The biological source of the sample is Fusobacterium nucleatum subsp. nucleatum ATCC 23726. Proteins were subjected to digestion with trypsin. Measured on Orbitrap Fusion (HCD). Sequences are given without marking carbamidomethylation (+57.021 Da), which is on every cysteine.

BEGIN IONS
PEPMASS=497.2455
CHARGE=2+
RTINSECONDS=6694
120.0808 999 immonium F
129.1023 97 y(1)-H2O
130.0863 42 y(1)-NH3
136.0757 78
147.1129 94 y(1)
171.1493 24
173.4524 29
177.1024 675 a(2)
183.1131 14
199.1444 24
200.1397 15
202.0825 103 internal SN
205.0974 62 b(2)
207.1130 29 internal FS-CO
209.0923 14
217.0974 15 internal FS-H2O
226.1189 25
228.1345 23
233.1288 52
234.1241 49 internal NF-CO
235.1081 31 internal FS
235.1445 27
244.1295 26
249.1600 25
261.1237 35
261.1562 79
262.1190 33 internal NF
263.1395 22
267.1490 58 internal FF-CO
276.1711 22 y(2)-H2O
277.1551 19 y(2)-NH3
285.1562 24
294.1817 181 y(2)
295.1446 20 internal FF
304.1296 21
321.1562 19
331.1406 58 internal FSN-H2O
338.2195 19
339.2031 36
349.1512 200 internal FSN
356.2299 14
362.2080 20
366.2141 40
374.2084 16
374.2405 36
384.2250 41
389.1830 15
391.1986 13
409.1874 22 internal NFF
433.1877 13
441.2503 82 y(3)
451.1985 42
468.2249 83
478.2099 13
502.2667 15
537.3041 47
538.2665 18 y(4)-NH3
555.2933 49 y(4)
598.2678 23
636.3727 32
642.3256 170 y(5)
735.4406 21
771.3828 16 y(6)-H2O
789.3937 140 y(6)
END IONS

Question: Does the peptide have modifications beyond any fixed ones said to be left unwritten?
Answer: None to report.

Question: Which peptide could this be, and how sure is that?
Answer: GFFSNFFK
Posterior probability: 0.99
Another precursor seems to contribute: QVGVPYIVVYLNK (3+), giving 228.1345 -> b(2), 261.1562 -> y(2), 285.1562 -> b(3), 374.2405 -> y(3), 384.2250 -> b(4), 537.3041 -> y(4), 636.3727 -> y(5), 735.4406 -> y(6)